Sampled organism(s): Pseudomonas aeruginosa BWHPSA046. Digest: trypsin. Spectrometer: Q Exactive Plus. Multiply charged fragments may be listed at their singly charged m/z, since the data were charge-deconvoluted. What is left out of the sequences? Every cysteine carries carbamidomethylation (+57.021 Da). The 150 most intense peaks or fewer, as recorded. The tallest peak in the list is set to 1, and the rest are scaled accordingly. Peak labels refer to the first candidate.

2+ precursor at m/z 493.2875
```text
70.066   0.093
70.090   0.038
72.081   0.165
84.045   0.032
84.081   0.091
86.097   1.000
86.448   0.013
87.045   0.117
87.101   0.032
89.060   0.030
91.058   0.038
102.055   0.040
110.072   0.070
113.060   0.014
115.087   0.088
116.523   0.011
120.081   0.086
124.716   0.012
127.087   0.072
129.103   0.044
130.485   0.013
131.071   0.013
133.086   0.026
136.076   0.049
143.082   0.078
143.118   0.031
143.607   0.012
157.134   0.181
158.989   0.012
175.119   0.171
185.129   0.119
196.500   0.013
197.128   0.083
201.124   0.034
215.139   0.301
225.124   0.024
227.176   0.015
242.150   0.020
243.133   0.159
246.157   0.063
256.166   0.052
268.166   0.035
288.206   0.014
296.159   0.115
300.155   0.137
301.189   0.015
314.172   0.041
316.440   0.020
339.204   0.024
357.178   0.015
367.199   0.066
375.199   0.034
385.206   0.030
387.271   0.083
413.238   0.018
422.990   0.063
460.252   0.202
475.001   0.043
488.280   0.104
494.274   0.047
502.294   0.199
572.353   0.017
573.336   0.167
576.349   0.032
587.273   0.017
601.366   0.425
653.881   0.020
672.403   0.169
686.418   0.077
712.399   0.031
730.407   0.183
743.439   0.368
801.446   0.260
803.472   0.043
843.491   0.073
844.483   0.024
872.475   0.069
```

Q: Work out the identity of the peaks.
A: {"84.05": "E-H2O immonium", "86.10": "L/I immonium", "87.10": "L/I immonium 13C", "102.06": "E immonium", "115.09": "a2+", "143.08": "b2+", "175.12": "y1+", "246.16": "y2+", "256.17": "b3+", "301.19": "y5++", "367.20": "b4-H2O+", "375.20": "y3+", "385.21": "b4+", "413.24": "y7-H2O++", "488.28": "y4+", "601.37": "y5+", "712.40": "y6-H2O+", "730.41": "y6+", "843.49": "y7+"}

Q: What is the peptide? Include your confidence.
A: AALELLEAR
Probability correct: 90%
Probable co-eluting peptide: ELAAVDVLR, 2+, precursor 493.29. Ions: b2+ 243.13, b3+ 314.17, y3+ 387.27, y6+ 672.40, y7+ 743.44